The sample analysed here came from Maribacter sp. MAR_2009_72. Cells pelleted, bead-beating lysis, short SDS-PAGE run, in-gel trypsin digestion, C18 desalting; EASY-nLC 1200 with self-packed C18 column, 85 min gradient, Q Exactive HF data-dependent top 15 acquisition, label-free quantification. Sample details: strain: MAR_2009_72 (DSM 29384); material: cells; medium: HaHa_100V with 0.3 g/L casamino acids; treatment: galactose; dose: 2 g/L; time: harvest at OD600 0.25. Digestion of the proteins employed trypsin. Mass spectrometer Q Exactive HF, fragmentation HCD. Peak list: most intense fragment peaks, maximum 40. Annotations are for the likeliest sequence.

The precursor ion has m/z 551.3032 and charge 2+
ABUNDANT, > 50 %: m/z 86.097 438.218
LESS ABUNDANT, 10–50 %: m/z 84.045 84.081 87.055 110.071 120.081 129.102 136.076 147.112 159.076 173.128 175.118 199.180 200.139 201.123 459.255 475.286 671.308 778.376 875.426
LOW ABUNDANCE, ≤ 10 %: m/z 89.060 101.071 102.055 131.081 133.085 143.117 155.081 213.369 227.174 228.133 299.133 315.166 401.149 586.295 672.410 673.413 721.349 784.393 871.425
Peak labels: 147.11 (y1), 475.29 (y5), 721.35 (y7), 778.38 (y8), 875.43 (y9), 438.22 (y9(2+)), 227.17 (b2), 129.10 (y1-H2O), 199.18 (a2), 155.08 (int. PG), 173.13 (int. LS-CO), 201.12 (int. LS), 401.15 (int. PGMD), 84.08 (imm K-NH3), 86.10 (imm L/I)
Leading candidate: IIPGMDGALSK [secure]
Elemental formula: C48H84N12O15S | Monoisotopic mass: 1100.5900 Da | Explained intensity: 61% | Bond coverage: 5 of 10